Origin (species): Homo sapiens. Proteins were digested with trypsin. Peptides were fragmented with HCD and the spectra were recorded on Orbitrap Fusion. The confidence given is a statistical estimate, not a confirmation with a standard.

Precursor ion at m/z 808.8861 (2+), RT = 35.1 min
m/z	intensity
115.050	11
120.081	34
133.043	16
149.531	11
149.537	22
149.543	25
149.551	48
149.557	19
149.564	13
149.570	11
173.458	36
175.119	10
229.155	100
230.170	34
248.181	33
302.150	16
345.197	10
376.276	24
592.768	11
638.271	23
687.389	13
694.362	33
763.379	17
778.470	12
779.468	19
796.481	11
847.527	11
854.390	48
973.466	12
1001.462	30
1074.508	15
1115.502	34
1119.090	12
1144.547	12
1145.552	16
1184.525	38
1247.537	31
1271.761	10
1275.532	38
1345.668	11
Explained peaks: 120.08 [immonium F]; 133.04 [immonium C(cam)]; 229.16 [y2]; 230.17 [tag ion]; 694.36 [b4]; 763.38 [y6]; 854.39 [b5]; 973.47 [a6]; 1001.46 [b6]; 1115.50 [b7]; 1247.54 [a8]; 1275.53 [b8]
Likeliest peptide: [TMT6plex]-TFTDC[Carbamidomethyl]FNC[Carbamidomethyl]LPI, probability 0.99
Modifications: a TMT 6/10/11-plex tag on the N-terminus, carbamidomethylation on C5 and carbamidomethylation on C8 | Monoisotopic mass: 1615.7577 Da | Matched intensity: 46% | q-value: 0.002 | Neutral mass: 1615.758 Da | Order not fixed by the main ion series: T1-D4, P10-I11